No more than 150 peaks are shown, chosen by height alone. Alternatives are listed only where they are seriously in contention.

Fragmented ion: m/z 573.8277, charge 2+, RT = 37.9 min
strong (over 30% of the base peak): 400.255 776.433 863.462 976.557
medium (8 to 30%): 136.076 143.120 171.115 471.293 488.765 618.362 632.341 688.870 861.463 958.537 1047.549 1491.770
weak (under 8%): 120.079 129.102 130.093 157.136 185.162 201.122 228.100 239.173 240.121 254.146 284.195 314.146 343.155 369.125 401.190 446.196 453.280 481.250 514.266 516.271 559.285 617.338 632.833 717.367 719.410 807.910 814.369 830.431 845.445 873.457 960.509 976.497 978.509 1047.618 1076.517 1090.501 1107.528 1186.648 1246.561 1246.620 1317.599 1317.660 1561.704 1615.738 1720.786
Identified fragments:
400.255: y4
471.293: y5
618.362: y6
719.410: y7
776.433: y8
863.462: y9
976.557: y10
171.115: b2
284.195: b3
129.102: y1-H2O
845.445: y9-H2O
958.537: y10-H2O
143.120: a2
201.122: LS internal
120.079: immonium F
Top candidate: VALSGTFAPGVK (0.99)
PTMs: none
Formula: C53H87N13O15
Precursor error: -3.1 ppm
Explained intensity: 60%
Measured neutral mass: 1145.641 Da

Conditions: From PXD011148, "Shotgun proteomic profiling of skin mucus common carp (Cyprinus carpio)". Organism of origin: Cyprinus carpio. Sample conditions: material: skin mucus; treatment: non-exposed control; group: non-exposed control. Proteins were proteolysed with trypsin. Acquired on TripleTOF 5600.